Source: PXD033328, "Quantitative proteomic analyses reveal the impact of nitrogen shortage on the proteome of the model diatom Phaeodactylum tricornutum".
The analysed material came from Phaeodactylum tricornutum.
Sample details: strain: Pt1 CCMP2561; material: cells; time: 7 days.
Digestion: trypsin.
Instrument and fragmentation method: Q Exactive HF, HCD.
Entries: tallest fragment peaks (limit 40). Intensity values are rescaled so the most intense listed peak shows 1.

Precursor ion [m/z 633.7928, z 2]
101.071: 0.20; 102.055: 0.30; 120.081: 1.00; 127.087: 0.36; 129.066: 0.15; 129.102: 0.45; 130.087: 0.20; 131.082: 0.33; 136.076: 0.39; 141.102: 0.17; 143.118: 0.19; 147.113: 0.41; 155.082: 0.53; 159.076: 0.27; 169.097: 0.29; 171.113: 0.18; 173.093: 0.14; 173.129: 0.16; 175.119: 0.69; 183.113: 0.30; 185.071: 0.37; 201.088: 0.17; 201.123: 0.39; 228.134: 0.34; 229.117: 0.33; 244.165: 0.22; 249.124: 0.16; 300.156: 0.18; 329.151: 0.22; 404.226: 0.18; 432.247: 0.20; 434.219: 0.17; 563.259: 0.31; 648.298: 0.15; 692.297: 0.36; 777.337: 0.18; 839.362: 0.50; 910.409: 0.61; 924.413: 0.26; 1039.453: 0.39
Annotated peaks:
175.12,y1 +R
434.22,y3 +C(cam)V
563.26,y4 +E
692.30,y5 +E
910.41,y7 +AF
1039.45,y8 +E
129.07,b2 +GA
228.13,b3 +V
101.07,a2
300.16,int. AVE
102.06,E immonium
120.08,F immonium
Call: GAVEAFEEC(cam)VR
Match probability: 99%
Runners-up: none in contention
Modifications: carbamidomethylation on C9
Molecular formula: C53H83N15O19S
Theoretical neutral mass: 1265.5710 Da
Explained intensity: 38%
Taxon: Phaeodactylum tricornutum
Precursor neutral mass: 1265.571 Da